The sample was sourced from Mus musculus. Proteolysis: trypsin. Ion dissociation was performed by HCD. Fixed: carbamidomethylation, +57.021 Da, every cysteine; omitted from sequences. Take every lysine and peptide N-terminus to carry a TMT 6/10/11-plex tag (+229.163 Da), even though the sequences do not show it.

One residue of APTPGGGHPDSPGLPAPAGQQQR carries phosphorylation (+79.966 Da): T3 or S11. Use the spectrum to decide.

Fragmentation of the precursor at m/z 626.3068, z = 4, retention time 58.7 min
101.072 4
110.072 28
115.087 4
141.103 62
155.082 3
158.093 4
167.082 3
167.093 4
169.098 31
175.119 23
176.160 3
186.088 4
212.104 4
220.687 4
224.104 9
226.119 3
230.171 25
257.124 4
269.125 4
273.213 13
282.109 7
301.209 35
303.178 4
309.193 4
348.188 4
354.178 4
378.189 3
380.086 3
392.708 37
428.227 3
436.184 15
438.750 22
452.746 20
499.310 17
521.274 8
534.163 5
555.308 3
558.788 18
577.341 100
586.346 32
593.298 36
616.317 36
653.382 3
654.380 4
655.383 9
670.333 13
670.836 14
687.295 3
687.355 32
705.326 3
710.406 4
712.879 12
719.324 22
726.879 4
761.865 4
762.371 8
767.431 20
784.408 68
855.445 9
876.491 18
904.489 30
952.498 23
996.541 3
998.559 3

b8++ at 452.746, b7+ at 767.431 and b8+ at 904.489 will fit S11 but will not fit T3. So it is S11: APTPGGGHPDS(ph)PGLPAPAGQQQR.

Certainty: 0.99
Identified fragments:
imm. Q	101.072
imm. H	110.072
int(PA-CO)	141.103
int(PG)	155.082
y1-NH3+	158.093
int(PA)	169.098
y1+	175.119
int(GQ)	186.088
int(PGG)	212.104
int(PAG)	226.119
whole tag	230.171
int(QQ)	257.124
int(PGGG)	269.125
a1+	273.213
b1+	301.209
y2+	303.178
int(PAGQ)	354.178
int(PDS(ph))	380.086
y7++	392.708
y8++	428.227
b8++	452.746
b3+	499.310
int(PDS(ph)PG)	534.163
b10++	558.788
b11-H3PO4++	593.298
y5+	616.317
b5+	653.382
y6-NH3+	670.333
y6+	687.355
b6+	710.406
b13++	719.324
b14-H3PO4++	726.879
b7+	767.431
y7+	784.408
y8+	855.445
a8+	876.491
b8+	904.489
y9+	952.498